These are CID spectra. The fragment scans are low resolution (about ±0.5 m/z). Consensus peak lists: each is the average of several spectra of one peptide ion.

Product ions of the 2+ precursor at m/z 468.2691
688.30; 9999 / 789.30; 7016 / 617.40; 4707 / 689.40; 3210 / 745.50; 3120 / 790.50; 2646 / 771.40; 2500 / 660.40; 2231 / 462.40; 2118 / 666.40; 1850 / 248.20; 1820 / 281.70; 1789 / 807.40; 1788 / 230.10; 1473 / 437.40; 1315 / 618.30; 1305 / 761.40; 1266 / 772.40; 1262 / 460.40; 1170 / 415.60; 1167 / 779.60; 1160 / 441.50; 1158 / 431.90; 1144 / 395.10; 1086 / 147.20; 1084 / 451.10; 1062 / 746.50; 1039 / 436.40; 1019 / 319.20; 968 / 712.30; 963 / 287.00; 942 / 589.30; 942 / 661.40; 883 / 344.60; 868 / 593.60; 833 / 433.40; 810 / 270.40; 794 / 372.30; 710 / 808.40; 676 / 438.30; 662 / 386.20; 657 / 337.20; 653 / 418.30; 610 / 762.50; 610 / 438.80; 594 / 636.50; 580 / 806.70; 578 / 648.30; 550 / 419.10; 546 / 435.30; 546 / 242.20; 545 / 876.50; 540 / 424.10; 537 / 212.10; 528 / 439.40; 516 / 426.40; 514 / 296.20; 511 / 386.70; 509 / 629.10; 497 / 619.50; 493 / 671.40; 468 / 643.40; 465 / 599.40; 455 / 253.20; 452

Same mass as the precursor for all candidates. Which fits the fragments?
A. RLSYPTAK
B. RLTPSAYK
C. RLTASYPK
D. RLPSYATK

Option D.

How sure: very high, 98%
Fragment annotation: y1 = 147.20, y2 = 248.20, y3 = 319.20, y6 = 666.40, y7 = 779.60, b5 = 617.40, b6 = 688.30, b7 = 789.30, y6-18 = 648.30, b2-17 = 253.20, b4-18 = 436.40, b5-18 = 599.40, b6-17 = 671.40, b7-18 = 771.40, a2 = 242.20, a4 = 426.40, a6 = 660.40, b5 M+1 = 618.30, b6 M+1 = 689.40